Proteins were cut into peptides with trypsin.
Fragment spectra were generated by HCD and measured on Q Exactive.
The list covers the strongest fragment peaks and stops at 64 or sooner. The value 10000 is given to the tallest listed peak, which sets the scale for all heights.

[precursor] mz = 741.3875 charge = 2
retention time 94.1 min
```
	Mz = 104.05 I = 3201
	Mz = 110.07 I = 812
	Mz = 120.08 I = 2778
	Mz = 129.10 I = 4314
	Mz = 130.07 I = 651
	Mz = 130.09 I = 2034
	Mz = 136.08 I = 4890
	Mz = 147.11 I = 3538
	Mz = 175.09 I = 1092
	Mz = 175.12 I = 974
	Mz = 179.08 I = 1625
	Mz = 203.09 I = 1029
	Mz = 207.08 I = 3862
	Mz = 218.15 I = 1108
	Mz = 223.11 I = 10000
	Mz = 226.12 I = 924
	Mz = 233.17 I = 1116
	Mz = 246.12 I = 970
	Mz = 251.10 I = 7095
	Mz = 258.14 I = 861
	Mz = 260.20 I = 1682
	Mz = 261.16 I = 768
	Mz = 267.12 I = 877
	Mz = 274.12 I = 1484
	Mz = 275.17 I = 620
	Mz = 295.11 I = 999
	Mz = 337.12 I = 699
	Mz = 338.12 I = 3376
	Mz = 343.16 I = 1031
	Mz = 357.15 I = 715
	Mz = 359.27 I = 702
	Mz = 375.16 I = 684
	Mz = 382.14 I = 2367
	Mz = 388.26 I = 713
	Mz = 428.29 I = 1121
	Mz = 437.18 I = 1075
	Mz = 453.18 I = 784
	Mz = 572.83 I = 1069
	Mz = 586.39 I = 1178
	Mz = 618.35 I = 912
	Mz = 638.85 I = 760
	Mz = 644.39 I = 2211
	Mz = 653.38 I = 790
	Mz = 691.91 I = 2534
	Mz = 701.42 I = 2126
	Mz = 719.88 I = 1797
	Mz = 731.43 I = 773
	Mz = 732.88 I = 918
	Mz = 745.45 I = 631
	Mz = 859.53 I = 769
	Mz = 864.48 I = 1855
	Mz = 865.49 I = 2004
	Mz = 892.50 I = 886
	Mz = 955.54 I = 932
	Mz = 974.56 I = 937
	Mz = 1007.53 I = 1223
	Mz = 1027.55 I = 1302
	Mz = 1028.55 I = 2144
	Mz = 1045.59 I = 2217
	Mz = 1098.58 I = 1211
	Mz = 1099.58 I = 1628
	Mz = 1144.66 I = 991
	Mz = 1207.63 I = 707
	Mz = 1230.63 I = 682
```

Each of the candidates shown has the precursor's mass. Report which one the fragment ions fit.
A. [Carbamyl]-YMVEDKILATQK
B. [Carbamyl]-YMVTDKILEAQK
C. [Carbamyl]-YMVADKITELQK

Answer: C
Matched b and y ion counts: 8 for A, 10 for B and 13 for C.

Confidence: 0.90
Ions assigned:
136.08  Y immonium
129.10  y1-H2O
207.08  b1
147.11  y1
338.12  b2
104.05  M immonium
1045.59  y9
130.09  y1-NH3
179.08  a1
437.18  b3
572.83  y10++
1144.66  y10
974.56  y8
732.88  prec-NH3++
618.35  y5
258.14  y2-NH3
731.43  y6
859.53  y7
388.26  y3
275.17  y2